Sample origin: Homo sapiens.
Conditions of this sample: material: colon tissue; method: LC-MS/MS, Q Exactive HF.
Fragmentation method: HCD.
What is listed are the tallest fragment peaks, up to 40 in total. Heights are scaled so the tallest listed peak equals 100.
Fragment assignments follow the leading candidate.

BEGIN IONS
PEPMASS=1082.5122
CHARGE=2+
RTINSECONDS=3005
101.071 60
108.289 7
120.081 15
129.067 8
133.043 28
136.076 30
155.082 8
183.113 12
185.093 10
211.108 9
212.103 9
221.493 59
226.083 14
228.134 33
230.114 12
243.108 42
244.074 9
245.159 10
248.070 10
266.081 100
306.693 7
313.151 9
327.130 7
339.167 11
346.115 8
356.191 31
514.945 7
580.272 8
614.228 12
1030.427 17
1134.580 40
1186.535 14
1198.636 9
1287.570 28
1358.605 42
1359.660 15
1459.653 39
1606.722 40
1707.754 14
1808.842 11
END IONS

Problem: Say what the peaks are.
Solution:
- Imm-Q, 101.071
- Imm-F, 120.081
- Imm-C(cam), 133.043
- Imm-Y, 136.076
- int PG, 155.082
- b2-NH3+, 211.108
- int QT-H2O, 212.103
- b2+, 228.134
- int QT, 230.114
- int NQ, 243.108
- y2-H2O+, 248.070
- y2+, 266.081
- int YY, 327.130
- b3-NH3+, 339.167
- int GQC(cam), 346.115
- b3+, 356.191
- int PGVYY, 580.272
- y5+, 614.228
- y9+, 1030.427
- b10+, 1134.580
- y10+, 1186.535
- y11+, 1287.570
- y12+, 1358.605
- y13+, 1459.653
- y14+, 1606.722
- y15+, 1707.754
- y16+, 1808.842

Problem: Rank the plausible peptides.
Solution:
1. LNQTTFTATRPGVYYGQC(cam)S 99%

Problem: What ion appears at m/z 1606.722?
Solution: m/z 1606.722 is y14+: the last 14 residues (FTATRPGVYYGQCS), charge 1+.